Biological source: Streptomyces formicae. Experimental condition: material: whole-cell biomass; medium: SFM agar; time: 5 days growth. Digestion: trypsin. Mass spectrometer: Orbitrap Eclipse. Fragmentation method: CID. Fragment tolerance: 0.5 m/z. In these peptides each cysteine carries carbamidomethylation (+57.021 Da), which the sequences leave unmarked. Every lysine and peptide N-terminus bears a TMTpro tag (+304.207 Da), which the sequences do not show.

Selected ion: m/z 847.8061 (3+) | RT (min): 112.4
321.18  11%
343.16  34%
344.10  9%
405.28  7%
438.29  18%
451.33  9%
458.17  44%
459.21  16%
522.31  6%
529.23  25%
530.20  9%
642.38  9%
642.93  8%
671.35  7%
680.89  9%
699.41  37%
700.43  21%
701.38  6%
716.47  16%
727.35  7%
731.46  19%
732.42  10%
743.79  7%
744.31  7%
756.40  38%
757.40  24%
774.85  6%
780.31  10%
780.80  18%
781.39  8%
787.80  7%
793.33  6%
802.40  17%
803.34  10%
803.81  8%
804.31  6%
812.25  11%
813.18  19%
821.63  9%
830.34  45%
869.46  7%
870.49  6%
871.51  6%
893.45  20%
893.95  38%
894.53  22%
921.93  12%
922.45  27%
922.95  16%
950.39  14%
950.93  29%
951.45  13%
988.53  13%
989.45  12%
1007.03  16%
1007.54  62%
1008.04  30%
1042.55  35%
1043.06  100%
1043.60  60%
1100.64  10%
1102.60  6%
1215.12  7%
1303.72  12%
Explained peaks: 343.16 [y3 +PAR]; 458.17 [y4 +D]; 529.23 [y5 +A]; 642.38 [y6 +L]; 699.41 [y7 +G]; 756.40 [y8 +G]; 869.46 [y9 +L]; 731.46 [b4]; 802.40 [b5 +A]; 988.53 [b6 +W]; 1102.60 [b7 +N]; 780.80 [b12(2+)]; 893.95 [b14(2+) +LL]; 922.45 [b15(2+) +G]; 950.93 [b16(2+) +G]; 1007.54 [b17(2+) +L]; 1043.06 [b18(2+) +A]; 459.21 [y4 iso1]; 530.20 [y5 iso1]; 700.43 [y7 iso1]; 732.42 [b4 iso1]; 757.40 [y8 iso1]; 803.34 [b5 iso1]
Peptide matches:
1. LDVVAWNSLGAELLGGLADPAR	almost certain
Mods: only the fixed ones; Matched intensity: 53%; Backbone bonds with an ion: 12 of 21; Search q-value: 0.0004; Protein match: Putative DNA-binding protein (KY5_4189, A0A291QCI6); Organism: Streptomyces formicae; Stretches of unproven order: L1-V4, S8-E12, P20-R22